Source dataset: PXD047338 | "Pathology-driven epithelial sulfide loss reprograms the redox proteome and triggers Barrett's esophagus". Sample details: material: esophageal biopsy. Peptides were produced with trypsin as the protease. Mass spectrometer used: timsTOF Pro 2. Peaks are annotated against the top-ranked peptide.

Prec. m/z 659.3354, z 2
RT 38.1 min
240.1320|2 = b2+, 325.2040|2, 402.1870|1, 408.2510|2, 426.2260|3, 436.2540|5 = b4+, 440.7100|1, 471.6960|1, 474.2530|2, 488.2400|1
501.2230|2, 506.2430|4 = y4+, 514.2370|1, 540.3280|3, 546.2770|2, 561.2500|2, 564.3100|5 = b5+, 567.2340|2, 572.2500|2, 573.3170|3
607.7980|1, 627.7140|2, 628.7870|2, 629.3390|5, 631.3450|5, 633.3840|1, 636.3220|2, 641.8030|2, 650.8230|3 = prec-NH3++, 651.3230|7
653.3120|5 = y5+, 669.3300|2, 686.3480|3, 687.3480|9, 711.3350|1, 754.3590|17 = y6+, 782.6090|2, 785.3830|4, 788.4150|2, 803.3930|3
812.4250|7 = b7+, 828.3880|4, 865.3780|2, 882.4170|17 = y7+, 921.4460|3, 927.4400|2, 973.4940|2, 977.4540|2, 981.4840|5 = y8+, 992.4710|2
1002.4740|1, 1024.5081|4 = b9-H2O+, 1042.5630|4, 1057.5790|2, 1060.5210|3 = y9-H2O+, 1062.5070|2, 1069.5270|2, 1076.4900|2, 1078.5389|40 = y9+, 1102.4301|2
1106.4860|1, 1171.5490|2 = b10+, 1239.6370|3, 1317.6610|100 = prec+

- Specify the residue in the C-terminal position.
  K, that is, lysine.

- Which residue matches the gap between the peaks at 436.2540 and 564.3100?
  They sit 128.0560 apart, and that matches glutamine (Q) (residue mass 128.0586).

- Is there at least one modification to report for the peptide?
  Yes, the following: cyclisation to pyroglutamate on the N-terminus.

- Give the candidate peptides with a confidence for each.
  (pyro)-QKPVQTFTEEK - confident, 99%

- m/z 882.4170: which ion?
  The ion at m/z 882.4170 is y7+, corresponding to the last 7 residues (QTFTEEK), charge 1+.

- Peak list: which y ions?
  y4, y5, y6, y7, y8 and y9.

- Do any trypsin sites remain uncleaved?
  The peptide contains none.

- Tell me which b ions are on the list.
  b2, b4, b5, b7 and b10.